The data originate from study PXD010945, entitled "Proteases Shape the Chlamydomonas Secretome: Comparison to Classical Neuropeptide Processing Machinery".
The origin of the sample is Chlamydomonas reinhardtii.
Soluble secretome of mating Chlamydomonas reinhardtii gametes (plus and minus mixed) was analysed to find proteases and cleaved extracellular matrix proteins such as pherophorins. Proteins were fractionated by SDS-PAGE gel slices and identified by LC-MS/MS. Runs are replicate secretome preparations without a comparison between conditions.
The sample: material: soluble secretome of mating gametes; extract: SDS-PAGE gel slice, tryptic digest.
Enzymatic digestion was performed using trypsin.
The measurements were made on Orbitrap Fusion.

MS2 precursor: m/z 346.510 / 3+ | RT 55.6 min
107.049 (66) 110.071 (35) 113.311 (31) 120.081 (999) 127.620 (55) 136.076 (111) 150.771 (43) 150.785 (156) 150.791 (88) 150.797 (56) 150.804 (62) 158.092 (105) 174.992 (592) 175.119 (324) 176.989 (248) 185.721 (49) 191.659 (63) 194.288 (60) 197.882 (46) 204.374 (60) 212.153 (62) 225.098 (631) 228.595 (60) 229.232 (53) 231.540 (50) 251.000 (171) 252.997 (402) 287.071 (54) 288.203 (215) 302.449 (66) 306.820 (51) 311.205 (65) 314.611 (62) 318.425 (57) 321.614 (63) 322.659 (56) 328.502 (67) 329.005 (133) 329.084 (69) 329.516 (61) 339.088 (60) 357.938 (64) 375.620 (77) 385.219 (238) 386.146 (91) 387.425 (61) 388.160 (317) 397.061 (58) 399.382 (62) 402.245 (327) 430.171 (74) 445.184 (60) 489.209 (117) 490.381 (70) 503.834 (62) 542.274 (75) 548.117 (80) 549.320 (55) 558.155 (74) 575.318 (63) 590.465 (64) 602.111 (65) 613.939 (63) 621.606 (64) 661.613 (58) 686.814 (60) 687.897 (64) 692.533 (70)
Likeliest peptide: SHYTFNLR 99%
PTMs: none
Theoretical neutral mass: 1036.5090 Da
Intensity explained: 42%
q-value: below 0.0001
Measured neutral mass: 1036.508 Da
Stretches of unproven order: S1-H2
Matched peaks: 120.081 imm. F | 225.098 b_2 | 402.245 y_3 | 175.119 y_1 | 388.160 b_3 | 385.219 y_3-17 | 288.203 y_2 | 489.209 b_4 | 136.076 imm. Y | 158.092 y_1-17 | 549.320 y_4 | 110.071 imm. H